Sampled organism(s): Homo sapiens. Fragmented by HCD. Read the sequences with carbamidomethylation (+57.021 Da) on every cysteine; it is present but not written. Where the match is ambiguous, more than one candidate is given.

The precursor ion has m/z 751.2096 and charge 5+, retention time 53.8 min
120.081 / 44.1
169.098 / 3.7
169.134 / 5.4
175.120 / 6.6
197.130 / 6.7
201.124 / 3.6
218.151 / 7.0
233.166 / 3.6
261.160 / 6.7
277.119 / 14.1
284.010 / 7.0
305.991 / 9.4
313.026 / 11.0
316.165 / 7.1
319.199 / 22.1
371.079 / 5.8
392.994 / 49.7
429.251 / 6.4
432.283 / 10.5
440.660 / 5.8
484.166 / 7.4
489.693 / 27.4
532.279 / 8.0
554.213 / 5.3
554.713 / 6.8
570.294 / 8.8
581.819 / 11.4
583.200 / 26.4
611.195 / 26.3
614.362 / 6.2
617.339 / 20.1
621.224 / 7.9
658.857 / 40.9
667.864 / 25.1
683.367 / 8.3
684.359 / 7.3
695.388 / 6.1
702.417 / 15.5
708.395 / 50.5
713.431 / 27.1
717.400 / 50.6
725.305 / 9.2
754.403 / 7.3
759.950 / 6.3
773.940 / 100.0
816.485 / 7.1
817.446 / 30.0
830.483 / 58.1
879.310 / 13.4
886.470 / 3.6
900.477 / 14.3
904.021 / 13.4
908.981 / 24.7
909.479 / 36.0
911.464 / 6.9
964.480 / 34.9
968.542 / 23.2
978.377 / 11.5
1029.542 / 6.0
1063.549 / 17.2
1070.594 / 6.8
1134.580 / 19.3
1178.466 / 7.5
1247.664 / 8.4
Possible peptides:
#1 RGITSVVPSHQATVLLFEPSNGTLLAVM(+15.99)DGNVITAK: very strong
Mods: oxidation on M28
Monoisotopic mass: 3750.9978 Da
Precursor error: +3.7 ppm
Explained intensity: 71%
Source protein: Ketimine reductase mu-crystallin (CRYM, Q14894)
Observed mass: 3751.012 Da
Order taken from the database: R1-V6, P8-Q11, P19-L24, G30-V32, A35-K36
Fragment annotation: imm F 120.081, internal-VP-CO 169.134, internal-VP 197.130, y2-NH3 201.124, y2 218.151, internal-LF-CO 233.166, internal-LF 261.160, internal-FE 277.119, y3 319.199, y4 432.283, y10++ 532.279, internal-PSNGTL 570.294, b11++ 581.819, b6 614.362, b12++ 617.339, b13-H2O++ 658.857, b13++ 667.864, y7 702.417, b14-H2O++ 708.395, b7 713.431, b14++ 717.400, b15++ 773.940, y8 817.446, b16++ 830.483, y18-NH3++ 900.477, b17++ 904.021, y18++ 908.981, y18++ isotope 909.479, y9 964.480, b18++ 968.542, y10 1063.549, y11-CH4SO 1070.594, y11 1134.580, y12 1247.664